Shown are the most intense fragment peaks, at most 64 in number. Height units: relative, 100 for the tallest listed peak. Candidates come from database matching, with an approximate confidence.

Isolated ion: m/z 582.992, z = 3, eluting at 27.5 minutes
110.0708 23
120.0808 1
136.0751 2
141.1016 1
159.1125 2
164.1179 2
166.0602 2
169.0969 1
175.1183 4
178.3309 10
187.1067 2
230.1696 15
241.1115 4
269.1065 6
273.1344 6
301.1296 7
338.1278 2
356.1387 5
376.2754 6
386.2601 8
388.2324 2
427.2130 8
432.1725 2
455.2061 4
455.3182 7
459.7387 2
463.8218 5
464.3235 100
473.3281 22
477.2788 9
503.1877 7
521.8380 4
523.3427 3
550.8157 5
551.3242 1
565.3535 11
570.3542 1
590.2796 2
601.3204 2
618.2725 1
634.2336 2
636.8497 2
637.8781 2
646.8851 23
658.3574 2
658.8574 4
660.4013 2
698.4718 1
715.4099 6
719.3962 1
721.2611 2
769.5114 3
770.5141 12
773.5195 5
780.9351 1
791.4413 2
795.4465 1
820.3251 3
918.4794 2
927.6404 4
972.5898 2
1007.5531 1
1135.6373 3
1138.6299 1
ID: VSMHYSDPK(tmt)PK(tmt)
Reliability: 0.99
PTMs: a TMT 6/10/11-plex tag on K9 and a TMT 6/10/11-plex tag on K11
Formula: C73[13C]8H129N17[15N]2O21S
Bonds covered: 8 of 10
Observed mass: 1745.954 Da
Order not shown by the fragments: V1-S2, P8-K9
Fragment assignments: 376.2754 y1; 473.3281 y2; 927.6404 y4; 464.3235 y4²⁺; 521.8380 y5²⁺; 565.3535 y6²⁺; 646.8851 y7²⁺; 715.4099 y8²⁺; 477.2788 y8³⁺; 780.9351 y9²⁺; 187.1067 b2; 455.2061 b4; 618.2725 b5; 820.3251 b7; 455.3182 y2-H2O; 637.8781 y7-H2O²⁺; 169.0969 b2-H2O; 159.1125 a2; 427.2130 a4; 590.2796 a5; 241.1115 MH-CO internal; 269.1065 MH internal; 273.1344 HY-CO internal; 301.1296 HY internal; 338.1278 SMH-H2O internal; 356.1387 SMH internal; 432.1725 MHY internal; 503.1877 HYSD internal; 110.0708 imm H; 136.0751 imm Y; 230.1696 tag ion

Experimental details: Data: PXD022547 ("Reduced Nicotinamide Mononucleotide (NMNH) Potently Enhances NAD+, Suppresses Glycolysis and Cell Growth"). Sample source (organism): Homo sapiens. Sample conditions: material: cultured cells. The sample was digested using trypsin. Fragment spectra were generated by HCD and measured on Orbitrap Fusion Lumos.